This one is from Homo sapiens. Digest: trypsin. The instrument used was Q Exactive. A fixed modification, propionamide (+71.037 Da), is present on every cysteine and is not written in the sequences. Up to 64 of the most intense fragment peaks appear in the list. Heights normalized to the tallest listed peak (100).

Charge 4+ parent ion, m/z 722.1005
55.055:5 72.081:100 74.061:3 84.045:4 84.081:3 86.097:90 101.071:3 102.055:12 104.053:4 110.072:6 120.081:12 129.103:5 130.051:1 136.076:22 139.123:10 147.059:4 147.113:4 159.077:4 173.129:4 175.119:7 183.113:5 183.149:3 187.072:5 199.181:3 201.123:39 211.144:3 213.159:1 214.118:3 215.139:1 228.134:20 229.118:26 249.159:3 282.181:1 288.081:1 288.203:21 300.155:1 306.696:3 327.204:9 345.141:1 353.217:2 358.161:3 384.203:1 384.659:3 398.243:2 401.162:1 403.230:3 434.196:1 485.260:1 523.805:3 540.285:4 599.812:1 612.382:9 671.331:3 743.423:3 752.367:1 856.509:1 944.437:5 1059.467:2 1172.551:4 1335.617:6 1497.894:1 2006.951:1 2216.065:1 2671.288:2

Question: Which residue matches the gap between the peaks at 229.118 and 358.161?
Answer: A difference of 129.043 is observed; it matches glutamate (E), residue mass 129.043.

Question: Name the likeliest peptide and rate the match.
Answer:
  VEESGEHVILGTGELYLDCVMHDLR 0.99

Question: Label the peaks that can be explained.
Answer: 72.08 = imm V | 86.10 = imm L/I | 201.12 = a(2)+ | 229.12 = b(2)+ | 136.08 = imm Y | 288.20 = y(2)+ | 102.06 = imm E | 175.12 = y(1)+ | 110.07 = imm H | 1335.62 = y(10)+ | 187.07 = int(GE) | 944.44 = y(7)+ | 84.05 = imm E-H2O | 159.08 = int(GT) | 104.05 = imm M | 540.29 = y(4)+ | 1172.55 = y(9)+ | 671.33 = y(5)+ | 74.06 = imm T | 384.66 = b(7)++ | 403.23 = y(3)+ | 358.16 = b(3)+ | 1059.47 = y(8)+ | 434.20 = b(8)++ | 213.16 = int(VI) | 345.14 = int(GTGE) | 300.16 = int(GEL)
Likely interfering peptide: FVHFIDAPSLALIMPIVQR (3+), giving 384.20 = b(3)+ | 612.38 = y(5)+ | 743.42 = y(6)+ | 856.51 = y(7)+